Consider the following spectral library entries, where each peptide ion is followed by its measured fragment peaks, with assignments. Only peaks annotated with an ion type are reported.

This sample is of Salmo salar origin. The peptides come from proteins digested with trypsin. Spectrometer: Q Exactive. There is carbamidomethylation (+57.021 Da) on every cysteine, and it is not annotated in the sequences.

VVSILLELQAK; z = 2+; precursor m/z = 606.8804
171.149 | 100.00 "a2"
268.165 | 54.45 "b3-H2O"
286.175 | 15.69 "b3"
329.180 | 12.12 "y3-NH3"
356.218 | 22.62 "int. LLE"
459.293 | 45.22 "y4"
588.333 | 17.42 "y5"
701.418 | 62.06 "y6"
814.505 | 74.73 "y7"
927.594 | 12.81 "y8"
1014.607 | 75.09 "y9"
How sure: 99%

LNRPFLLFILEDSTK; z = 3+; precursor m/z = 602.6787
335.192 | 35.36 "y3"
371.225 | 8.25 "b6++"
384.235 | 25.84 "b3"
427.768 | 7.09 "b7++"
450.221 | 26.12 "y4"
561.252 | 7.63 "y5-H2O"
579.257 | 47.05 "y5"
628.357 | 26.69 "b5"
692.346 | 100.00 "y6"
713.448 | 37.07 "a6"
741.441 | 67.25 "b6"
805.432 | 52.14 "y7"
826.533 | 34.52 "a7"
854.526 | 62.21 "b7"
952.498 | 23.91 "y8"
973.596 | 34.84 "a8"
1001.594 | 44.44 "b8"
How sure: 99%